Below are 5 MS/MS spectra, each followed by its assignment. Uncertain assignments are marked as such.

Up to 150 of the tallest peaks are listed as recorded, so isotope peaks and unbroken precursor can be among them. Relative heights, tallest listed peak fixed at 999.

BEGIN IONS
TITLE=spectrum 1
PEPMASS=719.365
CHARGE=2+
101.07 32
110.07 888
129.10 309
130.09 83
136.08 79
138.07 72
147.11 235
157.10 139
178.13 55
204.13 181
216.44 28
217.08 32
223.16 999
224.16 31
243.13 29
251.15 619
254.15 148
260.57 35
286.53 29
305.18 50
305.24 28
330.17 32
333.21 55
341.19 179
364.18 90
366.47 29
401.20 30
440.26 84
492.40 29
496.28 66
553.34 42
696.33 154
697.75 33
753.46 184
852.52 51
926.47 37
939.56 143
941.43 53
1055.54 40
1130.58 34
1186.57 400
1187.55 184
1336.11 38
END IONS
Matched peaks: {"147.11": "y1", "333.21": "y3", "496.28": "y4", "1055.54": "y9", "1186.57": "y10", "251.15": "b2", "941.43": "b8", "129.10": "y1-H2O", "130.09": "y1-NH3", "364.18": "b3-H2O", "223.16": "a2", "217.08": "int(TD)", "330.17": "int(ITD)", "110.07": "immonium H", "136.08": "immonium Y", "224.16": "a2 M+1"}
Peptide matches:
1. HIMETITDYSVK at M+1: 90%
Modifications: none; Elemental formula: C63H101N15O21S; Share of listed intensity explained: 66%; Backbone bonds with an ion: 5 of 11; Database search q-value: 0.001; Protein's organism: Nitrososphaera viennensis

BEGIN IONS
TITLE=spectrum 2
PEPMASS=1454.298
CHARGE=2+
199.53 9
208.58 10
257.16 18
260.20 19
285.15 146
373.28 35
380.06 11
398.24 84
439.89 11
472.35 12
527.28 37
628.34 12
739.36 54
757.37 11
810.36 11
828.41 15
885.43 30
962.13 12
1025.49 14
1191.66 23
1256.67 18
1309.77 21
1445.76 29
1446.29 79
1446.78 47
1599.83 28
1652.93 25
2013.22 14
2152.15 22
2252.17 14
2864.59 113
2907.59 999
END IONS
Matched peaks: {"260.20": "y2", "373.28": "y3", "472.35": "y4", "1652.93": "y16", "285.15": "b3", "398.24": "b4", "527.28": "b5", "757.37": "b7", "828.41": "b8", "885.43": "b9", "1599.83": "b16", "739.36": "b7-H2O", "1025.49": "b11-H2O", "257.16": "a3", "2907.59": "prec"}
Peptide matches:
1. [Carbamyl]-GAIIETEAGSALVTSRPGQNGVVNAVLIK: 40%

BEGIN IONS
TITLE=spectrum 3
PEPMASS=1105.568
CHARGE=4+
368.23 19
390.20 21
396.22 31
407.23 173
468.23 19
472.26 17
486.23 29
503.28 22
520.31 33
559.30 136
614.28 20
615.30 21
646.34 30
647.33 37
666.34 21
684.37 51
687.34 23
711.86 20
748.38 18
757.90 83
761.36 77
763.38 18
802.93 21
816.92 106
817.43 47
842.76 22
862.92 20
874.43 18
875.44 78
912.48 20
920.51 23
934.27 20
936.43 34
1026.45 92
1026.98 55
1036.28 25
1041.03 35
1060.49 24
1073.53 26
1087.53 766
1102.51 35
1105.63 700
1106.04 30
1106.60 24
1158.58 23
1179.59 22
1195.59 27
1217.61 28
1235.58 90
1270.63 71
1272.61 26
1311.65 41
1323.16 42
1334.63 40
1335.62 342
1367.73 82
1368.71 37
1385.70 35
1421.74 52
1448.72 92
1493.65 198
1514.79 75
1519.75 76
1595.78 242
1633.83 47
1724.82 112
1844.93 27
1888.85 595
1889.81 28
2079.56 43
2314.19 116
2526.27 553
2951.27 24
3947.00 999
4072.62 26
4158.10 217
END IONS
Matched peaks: {"407.23": "y3", "520.31": "y4", "920.51": "y8", "1367.73": "y12", "684.37": "y12^2", "1514.79": "y13", "757.90": "y13^2", "2314.19": "y21", "2526.27": "y23", "842.76": "y23^3", "3947.00": "y36", "4158.10": "y38", "2079.56": "y38^2", "472.26": "b4", "390.20": "y3-NH3", "503.28": "y4-NH3", "1633.83": "b15-NH3"}
Peptide matches:
1. FLPNPTGNLSERQPVELPDGSQANVKDFPVNHSEAIIYPK at M+1: 55%

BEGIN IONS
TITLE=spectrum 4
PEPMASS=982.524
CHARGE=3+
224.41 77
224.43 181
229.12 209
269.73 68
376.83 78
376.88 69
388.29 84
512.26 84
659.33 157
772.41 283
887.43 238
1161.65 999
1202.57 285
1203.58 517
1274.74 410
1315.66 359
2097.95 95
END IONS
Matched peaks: {"388.29": "y3", "1161.65": "y11", "1274.74": "y12", "512.26": "b4", "659.33": "b5", "772.41": "b6", "887.43": "b7", "1202.57": "b10", "1315.66": "b11", "229.12": "int(ID)"}
Peptide matches:
1. [Carbamyl]-RNPTFIDLSDLVEQISNTGLAETLKK: 35%

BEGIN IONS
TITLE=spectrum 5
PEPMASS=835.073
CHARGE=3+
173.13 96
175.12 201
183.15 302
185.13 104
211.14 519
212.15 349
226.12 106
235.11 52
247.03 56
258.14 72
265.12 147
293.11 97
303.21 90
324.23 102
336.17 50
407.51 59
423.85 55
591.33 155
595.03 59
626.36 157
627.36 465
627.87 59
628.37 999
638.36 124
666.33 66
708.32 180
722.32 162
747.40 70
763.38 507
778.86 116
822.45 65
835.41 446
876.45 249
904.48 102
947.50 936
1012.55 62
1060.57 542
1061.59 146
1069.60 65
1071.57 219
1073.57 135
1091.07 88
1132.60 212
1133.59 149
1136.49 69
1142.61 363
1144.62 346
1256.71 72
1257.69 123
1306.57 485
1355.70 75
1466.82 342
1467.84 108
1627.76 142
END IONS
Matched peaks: {"175.12": "y1", "591.33": "y5", "763.38": "y7", "876.45": "y8", "947.50": "y9", "1060.57": "y10", "1136.49": "b10", "1306.57": "b11", "722.32": "b12^2", "778.86": "b13^2", "1627.76": "b14", "235.11": "a2"}
Peptide matches:
1. DFSPARDDMTK[Acetyl]HLAIGDMITAR: 35%

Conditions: Organism(s): Nitrososphaera viennensis EN76. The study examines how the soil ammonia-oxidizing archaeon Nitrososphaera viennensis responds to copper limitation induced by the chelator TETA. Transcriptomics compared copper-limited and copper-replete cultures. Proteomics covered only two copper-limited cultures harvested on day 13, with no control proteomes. Enzyme used for proteolysis: trypsin. Measured on Q Exactive Plus. Note that fragments of known charge are reported as if singly charged.